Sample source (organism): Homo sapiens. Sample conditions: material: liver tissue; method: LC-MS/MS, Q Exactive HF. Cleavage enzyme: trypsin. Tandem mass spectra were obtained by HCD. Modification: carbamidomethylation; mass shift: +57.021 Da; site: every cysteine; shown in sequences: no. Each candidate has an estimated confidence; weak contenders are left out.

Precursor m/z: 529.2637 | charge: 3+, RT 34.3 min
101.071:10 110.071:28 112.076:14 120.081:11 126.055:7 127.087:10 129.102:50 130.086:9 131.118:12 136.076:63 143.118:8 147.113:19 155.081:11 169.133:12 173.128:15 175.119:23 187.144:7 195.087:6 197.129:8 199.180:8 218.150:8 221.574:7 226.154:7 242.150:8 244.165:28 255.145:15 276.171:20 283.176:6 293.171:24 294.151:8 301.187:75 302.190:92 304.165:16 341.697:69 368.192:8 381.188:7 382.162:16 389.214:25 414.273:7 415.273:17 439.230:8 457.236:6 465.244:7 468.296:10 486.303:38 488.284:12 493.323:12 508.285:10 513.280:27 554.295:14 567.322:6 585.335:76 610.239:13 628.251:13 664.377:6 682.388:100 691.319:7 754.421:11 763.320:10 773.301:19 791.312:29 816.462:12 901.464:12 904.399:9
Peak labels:
147.11 → y1
218.15 → y2
389.21 → y4
488.28 → y5
585.34 → y6
293.17 → y6 2+
682.39 → y7
341.70 → y7 2+
381.19 → b4
628.25 → b6
791.31 → b7
904.40 → b8
130.09 → y1-NH3
610.24 → b6-H2O
773.30 → b7-H2O
129.10 → a2
763.32 → a7
169.13 → int. PV-CO
195.09 → int. GH
197.13 → int. PV
368.19 → int. PVGN
439.23 → int. PVGNA
465.24 → int. PPVGN
110.07 → H immonium
136.08 → Y immonium
Possible peptides:
* VGHSCSYLPPVGNAK (confidence 99%)
PTMs: only the fixed ones | Theoretical neutral mass: 1584.7719 Da | Matched intensity: 50% | Bonds covered: 9 of 14 | Observed mass: 1584.769 Da